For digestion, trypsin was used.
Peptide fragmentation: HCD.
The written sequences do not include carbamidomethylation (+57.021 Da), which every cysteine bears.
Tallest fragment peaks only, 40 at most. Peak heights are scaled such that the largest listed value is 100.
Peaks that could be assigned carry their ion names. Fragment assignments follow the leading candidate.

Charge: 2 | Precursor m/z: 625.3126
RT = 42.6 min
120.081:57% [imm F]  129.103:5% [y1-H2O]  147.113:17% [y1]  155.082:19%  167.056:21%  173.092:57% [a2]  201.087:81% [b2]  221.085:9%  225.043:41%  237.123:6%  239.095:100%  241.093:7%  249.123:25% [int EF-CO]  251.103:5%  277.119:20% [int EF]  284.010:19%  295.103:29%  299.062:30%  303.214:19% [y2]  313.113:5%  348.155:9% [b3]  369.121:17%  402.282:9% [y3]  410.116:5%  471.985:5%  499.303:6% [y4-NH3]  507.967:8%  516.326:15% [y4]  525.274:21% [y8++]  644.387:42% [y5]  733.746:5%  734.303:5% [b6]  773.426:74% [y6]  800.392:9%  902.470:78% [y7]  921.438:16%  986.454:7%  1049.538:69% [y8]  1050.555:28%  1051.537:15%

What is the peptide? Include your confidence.
AEFEEQNVRK, 0.99